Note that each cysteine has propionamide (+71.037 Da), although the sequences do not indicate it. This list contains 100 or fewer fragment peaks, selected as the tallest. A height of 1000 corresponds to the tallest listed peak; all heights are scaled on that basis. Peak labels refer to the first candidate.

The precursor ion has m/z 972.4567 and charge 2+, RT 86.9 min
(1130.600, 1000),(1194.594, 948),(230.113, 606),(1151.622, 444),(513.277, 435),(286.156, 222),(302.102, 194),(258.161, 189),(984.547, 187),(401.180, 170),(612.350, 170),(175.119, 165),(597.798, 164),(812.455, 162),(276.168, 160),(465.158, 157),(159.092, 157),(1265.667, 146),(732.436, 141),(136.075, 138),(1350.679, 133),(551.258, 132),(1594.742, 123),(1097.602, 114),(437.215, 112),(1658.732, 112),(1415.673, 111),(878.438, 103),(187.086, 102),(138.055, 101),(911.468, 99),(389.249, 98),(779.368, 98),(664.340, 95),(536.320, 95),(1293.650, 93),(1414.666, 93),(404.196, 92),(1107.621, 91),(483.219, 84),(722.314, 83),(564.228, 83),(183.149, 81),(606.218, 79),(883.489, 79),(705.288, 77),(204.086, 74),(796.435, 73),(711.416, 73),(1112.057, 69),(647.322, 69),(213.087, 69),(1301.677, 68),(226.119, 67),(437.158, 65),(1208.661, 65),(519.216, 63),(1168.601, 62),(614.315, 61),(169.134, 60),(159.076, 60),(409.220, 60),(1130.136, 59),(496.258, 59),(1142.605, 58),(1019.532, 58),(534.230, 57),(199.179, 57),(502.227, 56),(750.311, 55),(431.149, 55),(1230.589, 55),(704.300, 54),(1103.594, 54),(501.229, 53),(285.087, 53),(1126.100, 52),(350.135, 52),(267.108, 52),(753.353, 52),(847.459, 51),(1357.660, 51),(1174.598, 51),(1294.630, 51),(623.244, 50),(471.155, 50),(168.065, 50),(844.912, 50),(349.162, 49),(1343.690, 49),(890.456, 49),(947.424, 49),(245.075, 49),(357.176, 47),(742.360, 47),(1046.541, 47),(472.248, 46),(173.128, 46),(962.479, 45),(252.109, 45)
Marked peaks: 136.075 (Y immonium) | 159.092 (W immonium) | 175.119 (y1) | 258.161 (a2) | 276.168 (y2) | 286.156 (b2) | 350.135 (internal-EGY) | 389.249 (y3) | 401.180 (b3) | 465.158 (internal-DEGY) | 536.320 (y4) | 597.798 (y9(2+)) | 722.314 (a6) | 732.436 (y6-CH4SO) | 750.311 (b6) | 796.435 (y6) | 911.468 (y7) | 1130.600 (y9-CH4SO) | 1194.594 (y9) | 1350.679 (y11-CH4SO) | 1357.660 (y10) | 1414.666 (y11) | 1415.673 (y11 iso1) | 1594.742 (y13-CH4SO) | 1658.732 (y13)
Proposed peptide: VWDEGYPWDM(ox)LFITR
Confidence: 99%
Modifications: oxidation on M10
Chemical formula: C92H126N20O25S
Calculated mass: 1942.8924 Da
Intensity explained: 42%
Bond coverage: 11 of 14
Order not shown by the fragments: V1-W2, P7-W8, M10-L11

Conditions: Sample from Bos taurus. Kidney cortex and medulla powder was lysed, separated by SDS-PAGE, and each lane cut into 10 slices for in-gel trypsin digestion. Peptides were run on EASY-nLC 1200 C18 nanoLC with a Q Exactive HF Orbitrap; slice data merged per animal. The sample was digested using trypsin. Recorded on Q Exactive HF.